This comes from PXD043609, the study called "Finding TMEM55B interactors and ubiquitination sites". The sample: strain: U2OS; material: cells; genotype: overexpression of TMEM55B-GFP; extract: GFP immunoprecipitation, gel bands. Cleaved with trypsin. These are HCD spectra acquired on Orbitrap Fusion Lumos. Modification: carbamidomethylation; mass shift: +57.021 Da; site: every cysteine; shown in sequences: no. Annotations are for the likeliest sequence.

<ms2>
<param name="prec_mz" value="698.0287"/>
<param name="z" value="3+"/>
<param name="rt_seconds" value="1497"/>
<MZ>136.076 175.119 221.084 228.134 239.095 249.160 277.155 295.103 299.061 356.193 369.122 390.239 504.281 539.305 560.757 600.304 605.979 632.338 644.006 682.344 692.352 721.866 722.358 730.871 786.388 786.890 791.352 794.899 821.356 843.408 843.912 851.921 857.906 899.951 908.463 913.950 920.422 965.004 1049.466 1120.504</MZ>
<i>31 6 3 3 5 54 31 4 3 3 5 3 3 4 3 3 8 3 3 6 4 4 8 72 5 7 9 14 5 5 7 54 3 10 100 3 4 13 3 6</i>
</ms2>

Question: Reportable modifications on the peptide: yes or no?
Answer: Modifications to report: none.

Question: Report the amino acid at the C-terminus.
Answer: R, that is, arginine.

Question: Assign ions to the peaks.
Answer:
m/z 175.119: y1 +R
m/z 539.305: y4 +HQV
m/z 682.344: y11++
m/z 730.871: y12++ +P
m/z 794.899: y13++ +Q
m/z 851.921: y14++ +N
m/z 908.463: y15++ +L
m/z 605.979: y15+++
m/z 965.004: y16++ +L
m/z 277.155: b2 +YL
m/z 390.239: b3 +L
m/z 504.281: b4 +N
m/z 632.338: b5 +Q
m/z 721.866: y12-H2O++
m/z 722.358: y12-NH3++
m/z 786.388: y13-NH3++
m/z 843.408: y14-NH3++
m/z 899.951: y15-NH3++
m/z 249.160: a2
m/z 692.352: precursor-NH3+++
m/z 228.134: internal-LN
m/z 356.193: internal-LNQ
m/z 136.076: Y immonium
m/z 786.890: y13-NH3++ iso1
m/z 843.912: y14-NH3++ iso1

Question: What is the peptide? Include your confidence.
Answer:
1. YLLNQPPREAENQHQVR, 99%